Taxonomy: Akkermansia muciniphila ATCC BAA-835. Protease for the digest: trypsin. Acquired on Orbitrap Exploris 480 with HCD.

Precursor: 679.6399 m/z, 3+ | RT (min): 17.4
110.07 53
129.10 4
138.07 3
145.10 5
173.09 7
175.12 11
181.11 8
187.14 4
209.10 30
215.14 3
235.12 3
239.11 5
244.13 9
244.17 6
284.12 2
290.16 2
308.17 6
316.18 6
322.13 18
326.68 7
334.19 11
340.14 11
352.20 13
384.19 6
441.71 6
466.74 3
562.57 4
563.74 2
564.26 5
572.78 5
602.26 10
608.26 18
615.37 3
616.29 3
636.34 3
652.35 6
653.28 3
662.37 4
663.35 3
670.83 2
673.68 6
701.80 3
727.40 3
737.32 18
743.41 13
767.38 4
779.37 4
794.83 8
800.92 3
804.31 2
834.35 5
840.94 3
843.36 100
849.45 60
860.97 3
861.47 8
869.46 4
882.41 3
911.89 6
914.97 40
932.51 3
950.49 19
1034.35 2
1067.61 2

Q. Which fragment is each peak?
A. y14^2+ (843.36) | immonium H (110.07) | y12^2+ (737.32) | y15^3+ (608.26) | b3 (352.20) | y1 (175.12) | b3-H2O (334.19) | y13^2+ (794.83) | y5^2+ (326.68) | y6^2+ (384.19) | y15^2+ (911.89) | y7^2+ (441.71) | y5 (652.35) | int(TH) (239.11) | y14-H2O^2+ (834.35) | y14^3+ (562.57) | a2 (187.14) | y6 (767.38) | b2 (215.14) | int(HP) (235.12) | y11^2+ (701.80) | y7 (882.41) | y9^2+ (563.74) | int(PDA) (284.12)

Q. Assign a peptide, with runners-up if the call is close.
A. LTHPDAFEEDDDSYARR
Match confidence: very high, 99%